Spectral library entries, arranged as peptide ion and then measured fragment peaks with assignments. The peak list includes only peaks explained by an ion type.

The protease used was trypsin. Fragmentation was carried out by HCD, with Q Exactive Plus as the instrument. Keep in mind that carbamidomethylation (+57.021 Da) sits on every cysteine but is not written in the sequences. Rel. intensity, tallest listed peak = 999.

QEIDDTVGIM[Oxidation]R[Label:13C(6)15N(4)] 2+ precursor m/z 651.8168
101.071 102 a1
185.128 256 y1
230.114 616 a2
240.098 999 b2-H2O
241.082 252 b2-NH3
258.109 486 b2
332.164 122 y2
354.168 137 b3-NH3
438.270 636 y4-CH4SO
468.208 127 b4-H2O
502.268 518 y4
537.339 120 y5-CH4SO
601.332 143 y5
638.391 156 y6-CH4SO
642.800 128 prec-H2O++
702.381 156 y6
753.413 385 y7-CH4SO
817.408 183 y7
868.436 490 y8-CH4SO
932.441 249 y8
981.522 539 y9-CH4SO
1045.522 131 y9
Probability: 0.99